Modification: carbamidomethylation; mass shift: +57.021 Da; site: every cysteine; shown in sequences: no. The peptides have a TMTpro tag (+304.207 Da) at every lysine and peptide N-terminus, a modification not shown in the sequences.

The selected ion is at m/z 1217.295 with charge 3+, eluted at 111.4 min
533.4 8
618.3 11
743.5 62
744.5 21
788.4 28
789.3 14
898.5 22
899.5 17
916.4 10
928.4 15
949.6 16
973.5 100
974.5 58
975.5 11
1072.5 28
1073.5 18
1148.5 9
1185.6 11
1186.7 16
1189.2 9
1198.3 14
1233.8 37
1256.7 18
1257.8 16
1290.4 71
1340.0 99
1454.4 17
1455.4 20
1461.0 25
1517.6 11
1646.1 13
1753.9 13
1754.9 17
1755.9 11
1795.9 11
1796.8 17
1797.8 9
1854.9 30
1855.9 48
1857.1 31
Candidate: VEPIPWNQAEGDLTPDEVVALVGQGLQEGER - 90%
Molecular formula: C154[13C]7H254N40[15N]2O54
Monoisotopic mass: 3648.8596 Da
Share of listed intensity explained: 52%
From protein: Adenosine deaminase (ADA, P00813)
Position in protein: 112-142
Neutral mass: 3648.863 Da
What each peak is:
* 618.3 = y5
* 788.4 = y7
* 916.4 = y8
* 973.5 = y9
* 1072.5 = y10
* 1185.6 = y11
* 1256.7 = y12
* 1795.9 = y17
* 898.5 = y17 2+
* 1454.4 = y27 2+
* 533.4 = b2
* 743.5 = b4
* 1753.9 = b13
* 1854.9 = b14
* 1148.5 = b18 2+
* 744.5 = b4 isotope
* 789.3 = y7 isotope
* 974.5 = y9 isotope
* 1073.5 = y10 isotope
* 1257.8 = y12 isotope
* 1754.9 = b13 isotope

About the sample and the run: The material is from Homo sapiens. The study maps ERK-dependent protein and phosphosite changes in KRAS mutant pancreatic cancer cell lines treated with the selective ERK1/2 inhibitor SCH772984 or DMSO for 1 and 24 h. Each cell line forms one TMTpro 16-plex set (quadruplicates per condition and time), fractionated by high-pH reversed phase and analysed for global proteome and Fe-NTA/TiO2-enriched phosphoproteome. Urea lysis, reduction/alkylation, LysC/trypsin digestion, TMTpro 16-plex labelling, high-pH RP fractionation (24 proteome fractions; Fe-NTA then TiO2 phosphoenrichment), nanoLC C18 120 min on Orbitrap Fusion Lumos, SPS-MS3 for proteome, HCD MS2 for phosphoproteome. Experimental condition: material: cultured cells; health: pancreatic ductal adenocarcinoma (KRAS mutant); extract: total peptides (global proteome); multiplexed conditions: SCH772984 1 uM vs vehicle (DMSO), 1 h and 24 h; fraction: 15. Proteins were subjected to digestion with trypsin. Instrument: Orbitrap Fusion Lumos (fragmentation by CID). Expect fragment mass errors of up to 0.5 m/z.